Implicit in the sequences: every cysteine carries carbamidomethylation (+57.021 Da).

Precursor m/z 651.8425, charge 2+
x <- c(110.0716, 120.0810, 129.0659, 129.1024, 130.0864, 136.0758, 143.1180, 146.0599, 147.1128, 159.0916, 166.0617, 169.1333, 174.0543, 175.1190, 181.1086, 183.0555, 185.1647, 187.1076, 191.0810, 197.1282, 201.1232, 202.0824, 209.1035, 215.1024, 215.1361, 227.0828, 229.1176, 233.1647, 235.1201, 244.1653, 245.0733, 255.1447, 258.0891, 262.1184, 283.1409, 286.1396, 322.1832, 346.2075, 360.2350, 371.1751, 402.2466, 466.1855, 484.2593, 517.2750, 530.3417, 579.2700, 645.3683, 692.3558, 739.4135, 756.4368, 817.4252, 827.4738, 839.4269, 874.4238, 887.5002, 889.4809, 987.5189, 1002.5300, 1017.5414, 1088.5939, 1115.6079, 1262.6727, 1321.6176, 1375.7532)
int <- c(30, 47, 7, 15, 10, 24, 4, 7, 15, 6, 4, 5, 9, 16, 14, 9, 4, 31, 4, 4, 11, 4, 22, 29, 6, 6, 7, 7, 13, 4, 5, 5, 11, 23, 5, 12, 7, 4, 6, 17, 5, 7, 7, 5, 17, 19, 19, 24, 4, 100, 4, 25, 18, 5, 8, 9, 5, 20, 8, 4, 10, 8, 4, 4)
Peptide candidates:
- DVAW[Trp->Kynurenin]APSLGLNR: 0.90
Molecular formula: C57H91N17O18
Bonds covered: 6 of 11
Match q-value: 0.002
Protein match: Protein SEC13 homolog (LOC118275342, A0A2H1V4N6)
Position in protein: 214-225
Order not fixed by the main ion series: D1-V2, P6-G9, L10-N11
Peak annotations:
- 159.0916: imm W
- 175.1190: y1
- 187.1076: a2
- 215.1024: b2
- 286.1396: b3
- 402.2466: y3
- 739.4135: y7-NH3
- 756.4368: y7
- 827.4738: y8
- 1017.5414: y9
- 1088.5939: y10

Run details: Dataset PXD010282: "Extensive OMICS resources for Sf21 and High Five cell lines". Species listed for the study: Spodoptera frugiperda and Trichoplusia ni. Conditions of this sample: strain: Sf21; material: cells; extract: tryptic peptides, high pH reversed-phase prefractionated; method: MaxQuant Andromeda peak list, HCD FTMS. Peptides were produced with trypsin as the protease. Fragments with a clear isotope pattern were recalculated as singly charged ions.